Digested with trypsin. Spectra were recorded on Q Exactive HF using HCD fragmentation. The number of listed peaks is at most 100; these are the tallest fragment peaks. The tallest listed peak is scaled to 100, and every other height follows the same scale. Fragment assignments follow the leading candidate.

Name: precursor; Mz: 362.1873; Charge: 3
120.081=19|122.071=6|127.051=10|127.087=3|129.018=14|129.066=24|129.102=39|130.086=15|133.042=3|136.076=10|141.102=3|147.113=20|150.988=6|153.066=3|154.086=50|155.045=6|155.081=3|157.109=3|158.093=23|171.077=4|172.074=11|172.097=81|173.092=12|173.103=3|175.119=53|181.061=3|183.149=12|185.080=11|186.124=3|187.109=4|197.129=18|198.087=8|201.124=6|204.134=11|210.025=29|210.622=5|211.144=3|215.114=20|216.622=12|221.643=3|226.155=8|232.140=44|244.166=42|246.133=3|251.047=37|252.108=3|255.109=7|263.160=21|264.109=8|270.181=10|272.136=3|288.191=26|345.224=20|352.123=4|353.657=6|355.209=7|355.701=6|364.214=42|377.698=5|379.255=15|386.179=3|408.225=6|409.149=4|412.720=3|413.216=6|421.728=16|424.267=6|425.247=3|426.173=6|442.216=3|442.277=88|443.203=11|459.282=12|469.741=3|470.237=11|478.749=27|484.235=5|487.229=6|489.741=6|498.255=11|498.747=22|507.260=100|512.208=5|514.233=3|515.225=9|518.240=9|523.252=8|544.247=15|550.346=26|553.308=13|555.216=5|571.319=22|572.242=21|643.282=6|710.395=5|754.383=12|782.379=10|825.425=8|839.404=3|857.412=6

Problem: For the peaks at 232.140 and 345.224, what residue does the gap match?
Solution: Observed difference: 113.084. Matching residue: leucine or isoleucine (L/I). Residue mass: 113.084.

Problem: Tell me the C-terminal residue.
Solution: Arginine (R)

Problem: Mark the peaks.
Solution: b_2 at 129.07, y_1-H2O at 157.11, y_1-NH3 at 158.09, y_1 at 175.12, internal-PI-CO at 183.15, internal-PI at 211.14, a_3 at 215.11, y_4++ at 221.64, y_2 at 232.14, internal-DR at 272.14, y_3 at 345.22, y_6-H2O++ at 355.21, y_6-NH3++ at 355.70, y_6++ at 364.21, internal-NDR at 386.18, y_7-H2O++ at 412.72, y_7-NH3++ at 413.22, y_7++ at 421.73, y_4-H2O at 424.27, y_4-NH3 at 425.25, y_4 at 442.28, internal-GNDR at 443.20, y_8-H2O++ at 469.74, y_8-NH3++ at 470.24, y_8++ at 478.75, y_9-H2O++ at 498.26, y_9-NH3++ at 498.75, y_9++ at 507.26, b_5 at 514.23, internal-NDRE at 515.23, y_5-H2O at 553.31, y_5 at 571.32, b_6 at 643.28, y_6-NH3 at 710.40, y_7-NH3 at 825.43

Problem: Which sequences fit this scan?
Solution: AGNDREPIGR (very strong)

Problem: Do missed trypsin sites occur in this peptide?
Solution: 1 left uncut: after R5.

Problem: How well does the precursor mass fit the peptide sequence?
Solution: The theoretical m/z is 362.1880, which gives an error of -1.9 ppm.